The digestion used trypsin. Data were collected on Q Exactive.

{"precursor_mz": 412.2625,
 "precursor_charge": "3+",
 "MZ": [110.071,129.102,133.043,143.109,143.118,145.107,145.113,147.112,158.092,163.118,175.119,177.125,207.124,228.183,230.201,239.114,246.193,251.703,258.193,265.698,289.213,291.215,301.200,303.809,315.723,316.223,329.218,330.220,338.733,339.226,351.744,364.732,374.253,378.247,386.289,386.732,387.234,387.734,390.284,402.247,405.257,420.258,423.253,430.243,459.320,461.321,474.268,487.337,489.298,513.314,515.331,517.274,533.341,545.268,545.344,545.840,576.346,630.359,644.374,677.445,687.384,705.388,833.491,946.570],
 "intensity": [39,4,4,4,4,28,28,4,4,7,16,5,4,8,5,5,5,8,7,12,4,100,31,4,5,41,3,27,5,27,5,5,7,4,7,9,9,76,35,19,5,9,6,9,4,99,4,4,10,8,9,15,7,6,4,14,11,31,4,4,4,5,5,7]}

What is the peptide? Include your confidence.
#1 (itraq4)-IK(itraq4)EN(deam)AVK(itraq4) (99%)

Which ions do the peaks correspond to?
230.201,a(1)
258.193,b(1)
265.698,b(2)^2
291.215,y(1)
330.220,b(3)^2
374.253,int K(itraq4)E-28
387.734,b(4)^2
390.284,y(2)
402.247,int K(itraq4)E
423.253,b(5)^2
461.321,y(3)
489.298,y(6)^2
517.274,int K(itraq4)EN(deam)
576.346,y(4)
687.384,y(5)-18
705.388,y(5)